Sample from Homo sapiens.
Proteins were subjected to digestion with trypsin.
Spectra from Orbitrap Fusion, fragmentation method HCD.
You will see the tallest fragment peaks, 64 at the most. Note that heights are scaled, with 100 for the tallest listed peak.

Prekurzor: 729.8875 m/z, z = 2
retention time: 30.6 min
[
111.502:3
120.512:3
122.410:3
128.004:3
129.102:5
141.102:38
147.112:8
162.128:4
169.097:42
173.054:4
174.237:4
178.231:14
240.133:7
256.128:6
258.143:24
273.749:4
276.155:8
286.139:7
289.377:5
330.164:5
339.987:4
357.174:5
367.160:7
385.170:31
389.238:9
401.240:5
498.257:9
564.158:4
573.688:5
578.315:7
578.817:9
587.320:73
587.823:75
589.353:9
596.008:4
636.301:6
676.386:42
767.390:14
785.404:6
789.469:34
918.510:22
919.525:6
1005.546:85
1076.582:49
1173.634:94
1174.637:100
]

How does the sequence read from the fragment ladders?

Charge 2+ and m/z 729.8875 put the neutral mass of the precursor at 1457.760 Da.

The y series goes from the C-terminus, and its starting value is water plus a proton (19.018):
y1 147.112: +128.094 = K
y2 276.155: +129.043 = E
y3 389.238: +113.083 = L/I
y5 589.353: +200.115 = a gap that fits L/I + S, or T + V (order open)
y6 676.386: +87.033 = S
y7 789.469: +113.083 = L/I
y8 918.510: +129.041 = E
y9 1005.546: +87.036 = S
y10 1076.582: +71.036 = A
y11 1173.634: +97.052 = P
From the final y ion to the whole peptide (MH+): 285.13 = a gap that fits E + R, or V + W (order open)

b ladder, read from the N-terminal end, beginning with a proton (1.007):
b2 173.054: +172.047 = a gap that fits D + G (order open)
b3 286.139: +113.085 = L/I

These steps get as far as {172.047}LPASELS{200.115}LEK, leaving the gaps open. Read L as L or I.

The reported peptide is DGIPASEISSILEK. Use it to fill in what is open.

172.047 Da is DG, whose residues add up to 172.048.
200.115 Da is SI, whose residues add up to 200.116.
Total: 1457.761 Da calculated, 1457.760 Da from the precursor.

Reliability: confident, 99%
Annotation: y1 = 147.112 | y2 = 276.155 | y3 = 389.238 | y5 = 589.353 | y6 = 676.386 | y7 = 789.469 | y8 = 918.510 | y9 = 1005.546 | y10 = 1076.582 | y11 = 1173.634 | y11(2+) = 587.320 | b2 = 173.054 | b3 = 286.139 | y1-H2O = 129.102 | y11-H2O(2+) = 578.315 | a3 = 258.143 | internal PA-CO = 141.102 | internal PA = 169.097 | internal PAS = 256.128 | internal SEI = 330.164 | internal PASE = 385.170 | internal ISSI = 401.240 | internal PASEI = 498.257 | y11-H2O(2+) M+1 = 578.817 | y11(2+) M+1 = 587.823 | y11 M+1 = 1174.637